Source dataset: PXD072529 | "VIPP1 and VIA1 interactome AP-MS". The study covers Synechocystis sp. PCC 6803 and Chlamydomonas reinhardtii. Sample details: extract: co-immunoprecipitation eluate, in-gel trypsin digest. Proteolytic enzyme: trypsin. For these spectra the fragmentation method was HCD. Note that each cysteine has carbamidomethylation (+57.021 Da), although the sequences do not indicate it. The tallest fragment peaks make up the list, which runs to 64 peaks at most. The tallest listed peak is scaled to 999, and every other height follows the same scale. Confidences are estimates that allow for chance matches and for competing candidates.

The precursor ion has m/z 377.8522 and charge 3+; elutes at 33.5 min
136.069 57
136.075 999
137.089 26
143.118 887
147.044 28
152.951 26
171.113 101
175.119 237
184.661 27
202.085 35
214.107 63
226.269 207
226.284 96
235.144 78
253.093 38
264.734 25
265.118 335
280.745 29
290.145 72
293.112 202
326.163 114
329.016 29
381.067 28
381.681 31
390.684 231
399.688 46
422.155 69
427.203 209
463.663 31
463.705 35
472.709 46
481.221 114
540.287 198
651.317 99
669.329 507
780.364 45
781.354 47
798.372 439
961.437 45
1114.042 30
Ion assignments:
136.075 imm Y
143.118 a2
171.113 b2
175.119 y1
214.107 y3²⁺
253.093 internal-HD
265.118 internal-YE-CO
290.145 y2
293.112 internal-YE
326.163 y5-H2O²⁺
390.684 y6-H2O²⁺
399.688 y6²⁺
422.155 internal-YEE
427.203 y3
472.709 y7-NH3²⁺
481.221 y7²⁺
540.287 y4
651.317 y5-H2O
669.329 y5
780.364 y6-H2O
798.372 y6
961.437 y7
Plausible peptides:
- AVYEELHDR (99%)
Modified residues: none
Elemental formula: C49H74N14O17
Calculated monoisotopic mass: 1130.5356 Da
Mass error: -0.8 ppm
Explained intensity: 86%
Bond coverage: 7 of 8
Protein match: H(+)-transporting two-sector ATPase (CHLRE_10g461050v5, A8I164)
Position in protein: 599-607
Protein's organism: Chlamydomonas reinhardtii
Order not fixed by the main ion series: A1-V2